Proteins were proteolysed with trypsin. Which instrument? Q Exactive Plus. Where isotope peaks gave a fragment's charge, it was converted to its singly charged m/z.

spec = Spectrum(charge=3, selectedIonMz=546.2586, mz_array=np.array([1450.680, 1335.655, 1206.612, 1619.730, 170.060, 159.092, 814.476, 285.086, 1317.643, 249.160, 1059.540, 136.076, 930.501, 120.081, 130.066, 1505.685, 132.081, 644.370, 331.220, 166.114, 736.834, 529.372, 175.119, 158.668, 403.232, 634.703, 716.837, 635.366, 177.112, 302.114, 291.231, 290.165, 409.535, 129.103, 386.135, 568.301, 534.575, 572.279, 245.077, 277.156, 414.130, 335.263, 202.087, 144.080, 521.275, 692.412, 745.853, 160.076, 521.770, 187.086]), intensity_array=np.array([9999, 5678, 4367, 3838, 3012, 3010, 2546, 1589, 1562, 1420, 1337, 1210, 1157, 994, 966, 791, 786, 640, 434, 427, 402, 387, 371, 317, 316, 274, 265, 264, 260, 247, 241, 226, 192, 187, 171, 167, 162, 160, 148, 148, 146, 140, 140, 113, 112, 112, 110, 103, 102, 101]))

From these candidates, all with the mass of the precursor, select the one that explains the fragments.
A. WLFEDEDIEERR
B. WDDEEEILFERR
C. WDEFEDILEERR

C, that is, WDEFEDILEERR. Matched b and y ions stand at 4 for A, 6 for B and 9 for C.

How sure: 99%
Annotation: 120.081 [imm(F)]; 159.092 [imm(W)]; 166.114 [y2(2+)]; 175.119 [y1]; 245.077 [int(DE)]; 302.114 [b2]; 331.220 [y2]; 521.275 [y8-H2O(2+)]; 572.279 [y4-NH3]; 716.837 [y11-H2O(2+)]; 930.501 [y7]; 1059.540 [y8]; 1206.612 [y9]; 1317.643 [y10-H2O]; 1335.655 [y10]; 1450.680 [y11]